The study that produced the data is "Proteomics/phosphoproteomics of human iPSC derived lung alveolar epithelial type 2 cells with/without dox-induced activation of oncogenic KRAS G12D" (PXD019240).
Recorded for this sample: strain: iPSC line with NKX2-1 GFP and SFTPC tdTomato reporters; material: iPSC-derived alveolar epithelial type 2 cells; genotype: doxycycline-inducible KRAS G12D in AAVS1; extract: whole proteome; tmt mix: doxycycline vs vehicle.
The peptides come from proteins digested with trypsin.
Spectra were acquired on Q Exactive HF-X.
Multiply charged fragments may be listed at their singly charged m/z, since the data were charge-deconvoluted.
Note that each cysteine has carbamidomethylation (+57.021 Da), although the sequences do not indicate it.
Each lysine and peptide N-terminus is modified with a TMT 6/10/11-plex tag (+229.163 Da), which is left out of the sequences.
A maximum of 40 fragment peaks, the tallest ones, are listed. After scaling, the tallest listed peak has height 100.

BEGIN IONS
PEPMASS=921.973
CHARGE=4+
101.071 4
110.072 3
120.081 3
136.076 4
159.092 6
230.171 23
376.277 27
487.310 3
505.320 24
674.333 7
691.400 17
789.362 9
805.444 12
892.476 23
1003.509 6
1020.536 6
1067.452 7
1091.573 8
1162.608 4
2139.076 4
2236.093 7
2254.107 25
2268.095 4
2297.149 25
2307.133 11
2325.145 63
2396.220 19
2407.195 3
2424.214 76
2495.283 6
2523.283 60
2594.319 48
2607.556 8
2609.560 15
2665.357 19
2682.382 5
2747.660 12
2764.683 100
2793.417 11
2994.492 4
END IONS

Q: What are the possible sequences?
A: NSQDDYDEERKTNLSAVVAAQSNWEK (0.99)

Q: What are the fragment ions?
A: 101.071 [Q immonium], 136.076 [Y immonium], 159.092 [W immonium], 230.171 [whole tag], 376.277 [y1], 487.310 [y2-H2O], 505.320 [y2], 674.333 [b4], 691.400 [y3], 789.362 [b5], 805.444 [y4], 892.476 [y5], 1003.509 [y6-NH3], 1020.536 [y6], 1067.452 [b7], 1091.573 [y7], 1162.608 [y8], 2236.093 [b15-H2O], 2254.107 [b15], 2297.149 [a16], 2307.133 [b16-H2O], 2325.145 [b16], 2396.220 [a17], 2407.195 [b17-NH3], 2424.214 [b17], 2495.283 [a18], 2523.283 [b18], 2594.319 [b19], 2665.357 [b20], 2793.417 [b21], 2994.492 [b23]

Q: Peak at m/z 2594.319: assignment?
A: At m/z 2594.319 the ion is b19, which denotes the first 19 residues (NSQDDYDEERKTNLSAVVA), charge 1+.

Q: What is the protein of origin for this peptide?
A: Signal recognition particle subunit SRP72 (SRP72, O76094), residues 138 to 163.